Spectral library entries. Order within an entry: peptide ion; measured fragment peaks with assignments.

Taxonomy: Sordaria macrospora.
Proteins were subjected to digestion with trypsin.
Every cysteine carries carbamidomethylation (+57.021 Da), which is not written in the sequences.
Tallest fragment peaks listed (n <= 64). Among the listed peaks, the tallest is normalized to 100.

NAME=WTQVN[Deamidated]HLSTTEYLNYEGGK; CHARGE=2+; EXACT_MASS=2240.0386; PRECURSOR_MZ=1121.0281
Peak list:
	159.091 | 14% <immonium W>
	196.347 | 13%
	204.134 | 17% <y2>
	230.113 | 7% <int. TQ>
	253.095 | 11% <int. N[Deamidated]H>
	261.156 | 100% <y3>
	343.163 | 6%
	372.187 | 19% <y4-H2O>
	390.198 | 56% <y4>
	398.182 | 19% <b3-H2O>
	399.173 | 8% <b3-NH3>
	407.156 | 5% <int. NYE>
	416.193 | 27% <b3>
	427.181 | 6%
	553.262 | 52% <y5>
	554.278 | 38%
	630.286 | 12% <b5>
	650.274 | 11% <y6-NH3>
	667.303 | 66% <y6>
	722.320 | 5% <b12-H2O²⁺>
	739.350 | 20% <a6>
	749.334 | 5% <b6-H2O>
	767.344 | 44% <b6>
	780.388 | 38% <y7>
	784.341 | 5%
	852.425 | 14%
	853.439 | 13%
	862.416 | 7% <b7-H2O>
	880.426 | 56% <b7>
	943.443 | 42% <y8>
	967.453 | 7% <b8>
	968.991 | 11%
	969.477 | 16%
	1028.488 | 7%
	1051.510 | 5%
	1060.501 | 5%
	1068.518 | 6% <b9>
	1072.487 | 17% <y9>
	1112.520 | 30% <prec-NH3²⁺>
	1157.686 | 45%
	1158.672 | 24%
	1173.529 | 30% <y10>
	1274.581 | 32% <y11>
	1281.591 | 7% <b11-NH3>
	1298.600 | 7% <b11>
	1299.587 | 22%
	1361.623 | 62% <y12>
	1362.616 | 84% <y12+i>
	1461.661 | 26% <b12>
	1474.705 | 49% <y13>
	1546.723 | 5%
	1574.727 | 12% <b13>
	1575.751 | 33%
	1594.701 | 7%
	1611.723 | 15%
	1612.741 | 38%
	1613.808 | 6%
	1689.789 | 28%
	1726.801 | 11% <y15>
	1727.804 | 36%
	1825.849 | 10% <y16>
	1851.827 | 23% <b15>
	1980.844 | 23%
	2205.044 | 12%
Confidence in the match: 95%

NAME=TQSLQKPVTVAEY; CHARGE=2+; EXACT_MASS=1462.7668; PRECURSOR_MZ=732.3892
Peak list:
	101.070 | 11% <immonium Q>
	102.055 | 13% <immonium E>
	119.082 | 49%
	129.102 | 21%
	136.076 | 27% <immonium Y>
	165.055 | 13%
	169.133 | 10% <int. PV-CO>
	171.112 | 10% <int. VA>
	173.092 | 27% <int. AE-CO>
	173.128 | 19% <int. SL-CO>
	175.119 | 10%
	182.081 | 52% <y1>
	195.076 | 30%
	197.129 | 9% <int. PV>
	201.087 | 67% <int. AE>
	201.122 | 21% <int. SL>
	213.087 | 8% <b2-NH3>
	226.155 | 8% <int. KP>
	230.113 | 97% <b2>
	240.133 | 14%
	247.107 | 29%
	257.162 | 10% <int. QK>
	280.166 | 11% <int. PVT-H2O>
	284.159 | 18%
	293.113 | 100% <y2-H2O>
	298.175 | 14% <int. PVT>
	299.135 | 19% <b3-H2O>
	311.123 | 11% <y2>
	317.145 | 24% <b3>
	329.180 | 10% <int. QSL>
	379.234 | 8%
	382.161 | 11% <y3>
	397.247 | 10% <int. PVTV>
	412.219 | 23% <b4-H2O>
	426.272 | 9% <int. KPVT>
	430.231 | 9% <b4>
	468.280 | 11% <int. PVTVA>
	525.344 | 14%
	540.277 | 10% <b5-H2O>
	541.308 | 35%
	558.286 | 21% <b5>
	596.378 | 21%
	597.321 | 9% <int. PVTVAE>
	653.398 | 11%
	686.384 | 12% <b6>
	707.413 | 10%
	725.413 | 13%
	754.442 | 8%
	757.414 | 8%
	778.395 | 13% <y7>
	835.502 | 11%
	853.505 | 19%
	882.507 | 15% <b8>
	899.431 | 8%
	906.499 | 15% <y8>
	924.552 | 13%
	965.541 | 15% <b9-H2O>
	983.557 | 25% <b9>
	1014.472 | 21%
	1053.594 | 20%
	1082.620 | 20% <b10>
	1153.654 | 16% <b11>
	1162.538 | 17%
	1234.669 | 26% <y11>
Confidence in the match: 99%

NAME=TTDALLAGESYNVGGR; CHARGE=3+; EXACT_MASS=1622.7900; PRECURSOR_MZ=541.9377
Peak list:
	120.081 | 8%
	129.066 | 7% <int. AG>
	129.102 | 7% <int. VG-CO>
	130.087 | 18%
	136.076 | 57% <immonium Y>
	141.065 | 6%
	157.097 | 6% <int. VG>
	157.134 | 7% <int. AL-CO>
	159.076 | 13% <int. DA-CO>
	159.092 | 7%
	170.044 | 5%
	175.105 | 14% <a2>
	175.120 | 5% <y1>
	185.092 | 9% <b2-H2O>
	185.128 | 13% <int. AL>
	187.071 | 26% <int. DA>
	199.181 | 5%
	203.103 | 12% <b2>
	215.139 | 6%
	223.108 | 22% <int. SY-CO>
	232.140 | 6% <y2>
	251.103 | 6% <int. SY>
	256.093 | 6%
	258.110 | 5% <int. AGE>
	272.135 | 7% <y3-NH3>
	278.113 | 7% <int. YN>
	288.119 | 9% <int. TDA>
	289.162 | 68% <y3>
	300.118 | 7% <b3-H2O>
	300.155 | 20% <int. DAL>
	306.160 | 5%
	315.177 | 8%
	318.130 | 11% <b3>
	371.152 | 6% <b4-H2O>
	371.202 | 6% <y4-NH3>
	383.191 | 5%
	388.230 | 38% <y4>
	389.167 | 20% <b4>
	401.203 | 6% <int. TDAL>
	413.244 | 6%
	427.209 | 6%
	457.231 | 7%
	466.227 | 9%
	474.256 | 6%
	484.238 | 23% <b5-H2O>
	502.272 | 100% <y5>
	513.243 | 6%
	569.243 | 5%
	579.317 | 9%
	597.325 | 14% <b6-H2O>
	615.337 | 13% <b6>
	633.263 | 7%
	648.307 | 6% <y6-NH3>
	665.334 | 55% <y6>
	668.365 | 7% <b7-H2O>
	725.386 | 6% <b8-H2O>
	735.342 | 10% <y7-NH3>
	752.370 | 89% <y7>
	881.409 | 14% <y8>
	920.421 | 12% <y9-H2O>
	921.402 | 7% <y9-NH3>
	938.433 | 50% <y9>
	991.450 | 8%
	1009.473 | 27% <y10>
Confidence in the match: 99%

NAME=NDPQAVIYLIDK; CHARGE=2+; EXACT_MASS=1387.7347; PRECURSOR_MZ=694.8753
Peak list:
	101.071 | 7% <immonium Q>
	115.087 | 18%
	129.103 | 11% <y1-H2O>
	130.087 | 5% <y1-NH3>
	136.076 | 3% <immonium Y>
	143.045 | 2%
	147.113 | 18% <y1>
	157.061 | 4%
	184.071 | 17%
	185.056 | 11%
	198.124 | 19% <int. PQ-CO>
	202.082 | 27% <a2>
	212.067 | 3% <b2-H2O>
	213.051 | 2% <b2-NH3>
	226.119 | 88% <int. PQ>
	230.077 | 28% <b2>
	244.130 | 3% <y2-H2O>
	249.158 | 3% <int. IY-CO>
	262.140 | 37% <y2>
	269.161 | 3%
	277.154 | 12% <int. IY>
	284.196 | 7% <int. AVI>
	297.156 | 39% <int. PQA>
	309.121 | 4% <b3-H2O>
	310.104 | 4% <b3-NH3>
	327.130 | 11% <b3>
	341.145 | 4% <int. DPQ>
	342.202 | 3% <int. LID>
	351.131 | 2%
	368.230 | 8%
	375.222 | 34% <y3>
	390.237 | 12% <int. IYL>
	396.224 | 26% <int. PQAV>
	420.152 | 3%
	438.164 | 6% <b4-NH3>
	447.260 | 9% <int. AVIY>
	488.307 | 36% <y4>
	492.171 | 3%
	505.264 | 4% <int. YLID>
	509.197 | 4% <b5-NH3>
	509.307 | 11% <int. PQAVI>
	511.254 | 2%
	522.810 | 2% <y9-H2O²⁺>
	526.225 | 10% <b5>
	532.359 | 2%
	560.346 | 18%
	571.828 | 8% <y10-NH3²⁺>
	580.340 | 33% <y10²⁺>
	625.293 | 6% <b6>
	651.372 | 44% <y5>
	672.373 | 17% <int. PQAVIY>
	686.388 | 2%
	738.378 | 2% <b7>
	764.453 | 59% <y6>
	785.461 | 15%
	863.524 | 57% <y7>
	898.530 | 4%
	934.561 | 100% <y8>
	1013.564 | 3%
	1045.594 | 14% <y9-NH3>
	1052.830 | 3%
	1062.621 | 38% <y9>
	1159.674 | 45% <y10>
	1284.699 | 7%
Confidence in the match: 99%